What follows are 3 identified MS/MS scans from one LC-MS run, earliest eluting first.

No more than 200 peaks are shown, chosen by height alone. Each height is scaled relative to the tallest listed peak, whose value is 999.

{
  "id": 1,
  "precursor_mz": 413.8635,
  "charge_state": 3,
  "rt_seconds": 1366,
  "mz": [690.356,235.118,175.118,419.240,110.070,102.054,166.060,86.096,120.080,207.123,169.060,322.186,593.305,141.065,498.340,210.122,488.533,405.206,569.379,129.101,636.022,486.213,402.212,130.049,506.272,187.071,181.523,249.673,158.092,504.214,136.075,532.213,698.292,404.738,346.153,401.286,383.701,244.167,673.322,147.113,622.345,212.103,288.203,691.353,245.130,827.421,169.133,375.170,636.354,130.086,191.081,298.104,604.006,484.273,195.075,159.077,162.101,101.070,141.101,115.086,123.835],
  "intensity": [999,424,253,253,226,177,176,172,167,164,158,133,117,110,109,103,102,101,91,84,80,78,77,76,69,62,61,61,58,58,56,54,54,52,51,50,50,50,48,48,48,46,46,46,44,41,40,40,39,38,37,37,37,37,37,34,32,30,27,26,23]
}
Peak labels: {"175.12": "y1 +R", "322.19": "y2 +F", "419.24": "y3 +P", "210.12": "y3++", "506.27": "y4 +S", "593.31": "y5 +S", "690.36": "y6 +P", "827.42": "y7 +H", "187.07": "b2 +EG", "158.09": "y1-NH3", "402.21": "y3-NH3", "245.13": "y4-NH3++", "673.32": "y6-NH3", "405.21": "y7-H2O++", "169.06": "b2-H2O", "298.10": "b3-H2O", "532.21": "b5-H2O", "102.05": "a1", "159.08": "a2", "207.12": "PH-CO internal", "235.12": "PH internal", "110.07": "imm. H", "120.08": "imm. F"}
Peptide matches:
1. EGEPHPSSPFR (very high, 99%)
Protein: RNA recognition motif-containing protein (TGME49_304760, S8GDK9)

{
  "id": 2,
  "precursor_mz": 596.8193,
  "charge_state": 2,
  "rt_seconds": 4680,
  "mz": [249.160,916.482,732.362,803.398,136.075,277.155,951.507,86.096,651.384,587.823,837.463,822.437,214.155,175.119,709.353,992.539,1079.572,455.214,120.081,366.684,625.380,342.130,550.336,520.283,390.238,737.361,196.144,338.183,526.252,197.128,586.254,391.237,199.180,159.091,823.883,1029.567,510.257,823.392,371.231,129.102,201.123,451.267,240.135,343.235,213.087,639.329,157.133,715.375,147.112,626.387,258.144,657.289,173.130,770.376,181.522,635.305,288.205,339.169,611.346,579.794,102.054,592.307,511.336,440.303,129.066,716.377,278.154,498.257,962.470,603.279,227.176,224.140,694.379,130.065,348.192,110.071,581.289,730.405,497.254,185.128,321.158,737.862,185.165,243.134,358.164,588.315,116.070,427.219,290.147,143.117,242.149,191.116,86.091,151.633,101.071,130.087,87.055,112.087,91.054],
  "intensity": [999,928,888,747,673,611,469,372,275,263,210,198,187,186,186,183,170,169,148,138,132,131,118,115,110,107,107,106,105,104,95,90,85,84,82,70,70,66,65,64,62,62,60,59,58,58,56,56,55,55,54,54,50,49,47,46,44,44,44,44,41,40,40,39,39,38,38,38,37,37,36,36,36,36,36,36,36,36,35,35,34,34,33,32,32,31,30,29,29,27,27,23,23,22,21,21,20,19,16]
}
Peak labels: {"147.11": "y1 +K", "278.15": "y2 +M", "520.28": "y4 +EL", "635.31": "y5 +D", "732.36": "y6 +P", "366.68": "y6++", "803.40": "y7 +A", "916.48": "y8 +I", "1029.57": "y9 +L", "277.16": "b2 +YL", "390.24": "b3 +I", "129.10": "y1-H2O", "130.09": "y1-NH3", "249.16": "a2", "157.13": "IA-CO internal", "185.13": "IA internal", "199.18": "LI-CO internal", "213.09": "PD internal", "227.18": "LI internal", "243.13": "EL internal", "342.13": "PDE internal", "358.16": "DEL internal", "455.21": "PDEL internal", "586.25": "PDELM internal", "86.10": "imm. L/I", "102.05": "imm. E", "136.08": "imm. Y"}
Peptide matches:
1. YLIAPDELMK (very high, 99%)
Protein: Vacuolar transporter chaperone complex subunit 2 (vtc2, A0A125YS36)
Likely co-fragmented peptide: ISGLIYEEIR, charge 2, m/z 596.83; its peaks: y1 175.12, b2 201.12, b3 258.14, y2 288.21, b4 371.23, y5 709.35, y6 822.44, y8 992.54, y9 1079.57

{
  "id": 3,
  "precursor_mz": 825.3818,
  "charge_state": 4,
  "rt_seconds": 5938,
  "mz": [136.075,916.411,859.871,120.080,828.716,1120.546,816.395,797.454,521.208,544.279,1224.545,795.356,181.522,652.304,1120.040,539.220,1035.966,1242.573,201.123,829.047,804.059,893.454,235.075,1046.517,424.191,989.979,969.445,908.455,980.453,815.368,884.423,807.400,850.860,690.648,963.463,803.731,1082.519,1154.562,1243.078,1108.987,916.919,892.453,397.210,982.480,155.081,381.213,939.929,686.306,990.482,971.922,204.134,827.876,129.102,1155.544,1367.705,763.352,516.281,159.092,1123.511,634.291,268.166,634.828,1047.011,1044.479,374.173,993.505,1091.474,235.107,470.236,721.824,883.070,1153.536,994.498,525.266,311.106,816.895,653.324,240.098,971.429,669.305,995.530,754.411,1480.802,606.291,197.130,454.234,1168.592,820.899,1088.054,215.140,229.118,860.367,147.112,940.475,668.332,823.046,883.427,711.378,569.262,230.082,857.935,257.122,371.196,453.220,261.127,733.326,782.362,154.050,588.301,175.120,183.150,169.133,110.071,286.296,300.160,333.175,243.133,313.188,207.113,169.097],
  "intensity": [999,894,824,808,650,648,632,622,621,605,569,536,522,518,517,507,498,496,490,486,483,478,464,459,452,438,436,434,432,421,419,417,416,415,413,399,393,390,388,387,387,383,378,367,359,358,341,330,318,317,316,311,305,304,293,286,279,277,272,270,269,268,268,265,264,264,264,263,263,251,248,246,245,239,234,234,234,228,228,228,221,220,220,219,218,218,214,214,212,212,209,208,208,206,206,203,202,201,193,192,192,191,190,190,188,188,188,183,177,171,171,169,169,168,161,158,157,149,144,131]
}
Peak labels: {"147.11": "y1 +K", "204.13": "y2 +G", "333.18": "y3 +E", "470.24": "y4 +H", "711.38": "y6 +LQ", "963.46": "y8 +HD", "1123.51": "y9 +C[+57.0215]", "1224.55": "y10 +T", "686.31": "y11++ +F", "721.82": "y12++ +A", "795.36": "y13++ +M[+15.9949]", "859.87": "y14++ +E", "916.41": "y15++ +L", "980.45": "y16++ +Q", "1044.48": "y17++ +Q", "1108.99": "y18++ +E", "1242.57": "y21++ +PGL", "828.72": "y21+++", "883.07": "y22+++ +Y", "229.12": "b2 +EV", "539.22": "b4 +YM[+15.9949]", "652.30": "b5 +I", "815.37": "b6 +Y", "969.45": "b8 +PG", "1082.52": "b9 +L", "129.10": "y1-H2O", "763.35": "y13-CH4SO++", "850.86": "y14-H2O++", "971.43": "y16-H2O++", "971.92": "y16-NH3++", "1035.97": "y17-NH3++", "374.17": "b3-H2O", "521.21": "b4-H2O", "588.30": "b5-CH4SO", "634.29": "b5-H2O", "201.12": "a2", "155.08": "PG internal", "215.14": "LE-CO internal", "243.13": "LE internal", "261.13": "M[+15.9949]I internal", "268.17": "PGL internal", "311.11": "YM[+15.9949] internal", "371.20": "LEQ internal", "397.21": "PGLE internal", "424.19": "YM[+15.9949]I internal", "525.27": "PGLEQ internal", "653.32": "PGLEQQ internal", "110.07": "imm. H", "120.08": "imm. F", "136.08": "imm. Y", "829.05": "y21+++ isotope", "860.37": "y14++ isotope", "916.92": "y15++ isotope", "1243.08": "y21++ isotope"}
Peptide matches:
1. EVYM[+15.9949]IYPGLEQQLEM[+15.9949]AFTC[+57.0215]HDLQHEGK (high, 90%)
Protein: Uncharacterized protein (TGME49_313380, A0A125YKB4)

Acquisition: Species: Toxoplasma gondii ME49. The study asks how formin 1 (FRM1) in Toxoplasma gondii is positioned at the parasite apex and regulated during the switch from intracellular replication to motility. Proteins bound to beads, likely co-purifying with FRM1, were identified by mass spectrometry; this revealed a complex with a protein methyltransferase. Proteins were proteolysed with trypsin. Instrument | Orbitrap Eclipse.